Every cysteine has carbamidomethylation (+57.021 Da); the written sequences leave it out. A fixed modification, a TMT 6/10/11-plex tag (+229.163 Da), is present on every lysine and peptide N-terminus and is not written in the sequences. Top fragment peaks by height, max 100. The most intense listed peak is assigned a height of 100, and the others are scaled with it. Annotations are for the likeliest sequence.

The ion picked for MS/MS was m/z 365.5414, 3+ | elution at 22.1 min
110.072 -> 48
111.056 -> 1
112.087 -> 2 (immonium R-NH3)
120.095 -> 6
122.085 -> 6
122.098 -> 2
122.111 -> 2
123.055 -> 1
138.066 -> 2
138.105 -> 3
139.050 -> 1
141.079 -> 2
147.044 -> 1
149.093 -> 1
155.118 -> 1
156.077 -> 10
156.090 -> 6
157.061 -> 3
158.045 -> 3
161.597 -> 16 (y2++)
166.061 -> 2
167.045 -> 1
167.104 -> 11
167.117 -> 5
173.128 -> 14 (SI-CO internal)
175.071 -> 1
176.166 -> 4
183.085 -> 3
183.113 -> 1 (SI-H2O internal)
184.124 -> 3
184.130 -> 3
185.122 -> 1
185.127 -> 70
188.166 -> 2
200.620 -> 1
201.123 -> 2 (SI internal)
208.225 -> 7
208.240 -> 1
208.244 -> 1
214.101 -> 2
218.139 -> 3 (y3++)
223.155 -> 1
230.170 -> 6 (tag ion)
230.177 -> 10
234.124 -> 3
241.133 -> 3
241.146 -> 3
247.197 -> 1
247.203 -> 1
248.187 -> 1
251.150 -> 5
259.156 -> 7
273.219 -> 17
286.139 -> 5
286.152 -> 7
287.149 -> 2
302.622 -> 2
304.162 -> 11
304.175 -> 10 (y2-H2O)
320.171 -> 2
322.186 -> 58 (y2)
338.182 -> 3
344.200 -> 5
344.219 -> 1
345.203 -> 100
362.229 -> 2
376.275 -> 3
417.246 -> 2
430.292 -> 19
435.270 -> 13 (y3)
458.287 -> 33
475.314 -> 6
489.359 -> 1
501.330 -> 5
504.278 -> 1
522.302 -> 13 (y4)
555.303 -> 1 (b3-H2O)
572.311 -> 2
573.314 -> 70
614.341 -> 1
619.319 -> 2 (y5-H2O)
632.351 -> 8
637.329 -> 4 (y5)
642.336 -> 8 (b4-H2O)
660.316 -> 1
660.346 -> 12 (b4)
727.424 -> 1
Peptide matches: {"DLDSIFR": 0.99}
PTMs: only the fixed ones | Calculated mass: 1093.5971 Da | Mass error: +4.8 ppm | Share of listed intensity explained: 23% | Cleavages seen: 4 of 6 | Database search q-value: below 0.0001

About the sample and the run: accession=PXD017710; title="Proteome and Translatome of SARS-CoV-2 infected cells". Source organism: Homo sapiens. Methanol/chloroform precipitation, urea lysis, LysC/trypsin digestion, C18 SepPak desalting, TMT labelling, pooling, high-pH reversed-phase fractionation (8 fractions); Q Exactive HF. Experimental condition: run type: fraction series; material: cells; fraction: 2. Enzyme used for proteolysis: trypsin. Fragmentation: HCD; instrument: Q Exactive HF.